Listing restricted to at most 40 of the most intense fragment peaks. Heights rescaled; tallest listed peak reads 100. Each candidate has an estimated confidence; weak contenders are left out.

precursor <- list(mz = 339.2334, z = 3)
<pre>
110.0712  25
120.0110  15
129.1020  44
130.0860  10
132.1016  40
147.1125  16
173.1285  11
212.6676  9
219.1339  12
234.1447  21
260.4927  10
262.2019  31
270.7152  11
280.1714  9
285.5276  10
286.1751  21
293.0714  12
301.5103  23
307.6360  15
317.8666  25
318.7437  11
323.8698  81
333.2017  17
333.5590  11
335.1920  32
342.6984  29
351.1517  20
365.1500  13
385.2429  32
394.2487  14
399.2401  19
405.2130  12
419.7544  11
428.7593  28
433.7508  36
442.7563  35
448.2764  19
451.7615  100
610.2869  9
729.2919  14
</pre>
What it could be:
1. KLKVVITSK, probability 90%
Calculated mass: 1014.6801 Da
Precursor mass error: -1.7 ppm
Share of listed intensity explained: 17%
Bond coverage: 4 of 8
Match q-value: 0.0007
Neutral mass: 1014.678 Da
Order taken from the database: K1-V5
Identified fragments:
mz,ion
129.1020,y1-H2O
335.1920,y3
234.1447,y2
448.2764,y4
147.1125,y1
333.5590,parent-NH3³⁺
130.0860,y1-NH3

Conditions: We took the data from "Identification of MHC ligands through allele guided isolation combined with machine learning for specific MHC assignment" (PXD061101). The sample derives from Homo sapiens. W6/32 immunoprecipitation of MHC class I from CHAPS lysates, TFA elution, split onto C18 Sep-Pak with 5/20/35/50% ACN or sequential elution, C18 desalting; nanoLC (EASY-nLC 1200, C18-AQ, 44 min) on Orbitrap Exploris 480 / Q Exactive, DDA. The sample: strain: LP-1; material: cell line MHC class I immunopeptides; extract: 50% acetonitrile C18 elution. Digestion enzyme: none used. The method of fragmentation was HCD.